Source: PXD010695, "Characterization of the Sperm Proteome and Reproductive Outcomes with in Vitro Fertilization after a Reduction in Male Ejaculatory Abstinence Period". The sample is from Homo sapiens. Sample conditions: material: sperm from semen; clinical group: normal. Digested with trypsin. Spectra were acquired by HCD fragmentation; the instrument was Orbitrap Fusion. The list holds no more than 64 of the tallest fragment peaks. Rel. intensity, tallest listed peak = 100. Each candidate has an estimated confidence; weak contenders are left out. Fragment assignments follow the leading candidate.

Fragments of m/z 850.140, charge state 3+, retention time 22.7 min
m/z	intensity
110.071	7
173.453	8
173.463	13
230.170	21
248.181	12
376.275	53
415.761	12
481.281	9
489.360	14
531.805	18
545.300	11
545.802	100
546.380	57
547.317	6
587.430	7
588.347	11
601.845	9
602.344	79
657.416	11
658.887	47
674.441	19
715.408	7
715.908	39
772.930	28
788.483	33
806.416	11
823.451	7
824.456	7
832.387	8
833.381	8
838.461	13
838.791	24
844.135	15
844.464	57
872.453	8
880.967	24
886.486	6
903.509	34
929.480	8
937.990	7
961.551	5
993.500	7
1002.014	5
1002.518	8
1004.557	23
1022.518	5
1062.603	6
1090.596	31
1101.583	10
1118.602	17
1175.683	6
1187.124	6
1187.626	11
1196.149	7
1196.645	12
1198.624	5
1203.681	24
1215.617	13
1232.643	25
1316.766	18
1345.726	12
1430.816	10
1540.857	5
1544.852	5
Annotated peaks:
- 230.17: tag ion
- 376.28: y1
- 415.76: b4^2
- 481.28: b5^2
- 489.36: y2
- 545.80: b6^2
- 546.38: y3
- 587.43: b1
- 602.34: b7^2
- 657.42: y4-NH3
- 658.89: b8^2
- 674.44: y4
- 715.91: b9^2
- 772.93: b10^2
- 788.48: y5
- 823.45: b11^2
- 844.14: precursor-H2O^3
- 844.46: precursor-NH3^3
- 872.45: b12-NH3^2
- 880.97: b12^2
- 886.49: y6-NH3
- 903.51: y6
- 929.48: b13-NH3^2
- 937.99: b13^2
- 961.55: b5
- 993.50: b14-NH3^2
- 1002.01: b14^2
- 1002.52: b14^2 M+1
- 1004.56: y7
- 1062.60: a6
- 1090.60: b6
- 1101.58: y8-NH3
- 1118.60: y8
- 1175.68: a7
- 1203.68: b7
- 1215.62: y9-NH3
- 1232.64: y9
- 1316.77: b8
- 1345.73: y10
- 1430.82: b9
- 1544.85: b10
Candidates:
  (tmt)-K(tmt)GGEMEILNNTDNQGIK(tmt) (0.99)
Modified residues: a TMT 6/10/11-plex tag on the N-terminus, a TMT 6/10/11-plex tag on K1 and a TMT 6/10/11-plex tag on K17
Elemental formula: C100[13C]12H189N26[15N]3O35S
Monoisotopic mass: 2547.3935 Da
Matched intensity: 81%
Protein match: Ras GTPase-activating-like protein IQGAP2 (IQGAP2, Q13576)
Location: 856-872
Taxon: Homo sapiens